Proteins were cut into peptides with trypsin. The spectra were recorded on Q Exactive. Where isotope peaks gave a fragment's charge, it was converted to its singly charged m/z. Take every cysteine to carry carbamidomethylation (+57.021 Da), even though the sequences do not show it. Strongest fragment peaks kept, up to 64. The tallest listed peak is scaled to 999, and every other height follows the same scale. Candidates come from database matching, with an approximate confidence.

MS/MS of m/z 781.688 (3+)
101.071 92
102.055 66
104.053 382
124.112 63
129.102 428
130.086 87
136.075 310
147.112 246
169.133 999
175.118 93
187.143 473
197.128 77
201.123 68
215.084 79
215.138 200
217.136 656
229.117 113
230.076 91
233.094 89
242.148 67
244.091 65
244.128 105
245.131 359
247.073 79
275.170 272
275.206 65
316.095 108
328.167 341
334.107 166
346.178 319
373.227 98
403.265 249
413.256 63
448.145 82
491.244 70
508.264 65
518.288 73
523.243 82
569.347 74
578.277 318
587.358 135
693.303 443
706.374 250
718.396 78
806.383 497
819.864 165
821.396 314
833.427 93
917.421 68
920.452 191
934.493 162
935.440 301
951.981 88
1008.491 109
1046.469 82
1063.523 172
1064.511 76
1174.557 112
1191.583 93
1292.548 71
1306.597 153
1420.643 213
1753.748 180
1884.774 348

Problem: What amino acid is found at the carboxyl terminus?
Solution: Lysine, symbol K.

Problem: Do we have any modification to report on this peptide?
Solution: No, none.

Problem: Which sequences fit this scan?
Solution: KLMTIMDSMNDQELDSTDGAK
Estimated confidence: high

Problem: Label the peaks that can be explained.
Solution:
806.38,y8
693.30,y7
129.10,y1-H2O
104.05,imm(M)
328.17,internal LMT-H2O
346.18,internal LMT
578.28,y6
935.44,y9
275.17,y3
147.11,y1
920.45,b8
334.11,internal MDS
587.36,b5
316.10,internal MDS-H2O
373.23,b3
833.43,b7
101.07,imm(Q)
130.09,y1-NH3
523.24,y10-H2O²⁺
1046.47,y10-NH3
718.40,b6
569.35,b5-H2O
1292.55,y12
491.24,y5
917.42,y9-H2O
201.12,y2-NH3
102.06,imm(E)
244.09,internal DGA

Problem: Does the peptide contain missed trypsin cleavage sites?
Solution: 1 skipped, after K1.

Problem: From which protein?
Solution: Signal recognition particle subunit SRP54 (SRP54, P61011), residues 374 to 394.

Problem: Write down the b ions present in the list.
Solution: b3, b5, b6, b7 and b8.